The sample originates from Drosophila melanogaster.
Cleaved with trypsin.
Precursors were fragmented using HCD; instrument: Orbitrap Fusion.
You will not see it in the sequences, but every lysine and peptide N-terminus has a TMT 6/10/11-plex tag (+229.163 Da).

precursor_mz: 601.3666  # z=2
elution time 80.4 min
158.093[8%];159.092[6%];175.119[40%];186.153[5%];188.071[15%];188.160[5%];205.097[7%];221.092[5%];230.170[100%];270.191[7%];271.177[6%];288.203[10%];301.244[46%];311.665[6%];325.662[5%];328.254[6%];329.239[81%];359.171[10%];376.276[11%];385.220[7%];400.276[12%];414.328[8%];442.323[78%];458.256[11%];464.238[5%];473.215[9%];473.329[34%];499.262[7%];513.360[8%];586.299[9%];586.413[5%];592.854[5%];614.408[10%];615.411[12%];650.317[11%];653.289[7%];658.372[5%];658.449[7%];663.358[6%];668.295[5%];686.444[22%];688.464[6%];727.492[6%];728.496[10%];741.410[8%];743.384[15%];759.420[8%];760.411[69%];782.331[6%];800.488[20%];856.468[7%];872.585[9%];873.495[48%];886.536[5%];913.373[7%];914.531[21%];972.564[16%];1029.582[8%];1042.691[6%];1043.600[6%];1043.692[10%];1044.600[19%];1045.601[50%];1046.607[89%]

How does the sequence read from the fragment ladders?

The precursor at m/z 601.3666, charge 2+, has a neutral mass of 1200.719 Da.

Reading from the C-terminal end, the y series starts at water plus a proton (19.018):
y1 175.119: +156.101 = R
y2 288.203: +113.084 = L/I
y 663.358: +375.155 = residues left unassigned
y 760.411: +97.053 = P
y 873.495: +113.084 = L/I
Subtract the last y ion from the whole peptide (MH+): 328.23 = V with the terminal +229.16

Reading from the N-terminal end, the b series starts at a proton (1.007):
b1 329.239: +328.232 = V with the terminal +229.16
b2 442.323: +113.084 = L/I
b4 686.444: +244.121 = a gap that could be F + P, or L/I + M
b5 800.488: +114.044 = N
b6 914.531: +114.043 = N
Remainder from the last b ion to MH+ minus water: 269.18 = a gap that could be L/I + R

b 686.444 plus y 663.358 differs from the neutral mass plus two protons by 147.07 = F

Sequence matched: VLPFNNLR (theoretical mass 1200.718 Da). The steps do not tell L from I, so the letters chosen there are not shown by the ladders.

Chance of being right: 0.99
Peaks accounted for: 175.119: y1, 288.203: y2, 663.358: y5, 760.411: y6, 873.495: y7, 329.239: b1, 442.323: b2, 686.444: b4, 800.488: b5, 914.531: b6, 158.093: y1-NH3, 270.191: y2-H2O, 271.177: y2-NH3, 385.220: y3-NH3, 499.262: y4-NH3, 743.384: y6-NH3, 856.468: y7-NH3, 301.244: a1, 414.328: a2, 658.449: a4, 886.536: a6, 592.854: precursor-NH3++, 359.171: int PFN, 473.215: int PFNN, 586.299: int PFNNL, 230.170: cleaved tag
Likely also present: VALTLPK (2+, m/z 600.41): 376.276: y1, 400.276: b2, 473.329: y2, 513.360: b3, 586.413: y3, 614.408: b4, 727.492: b5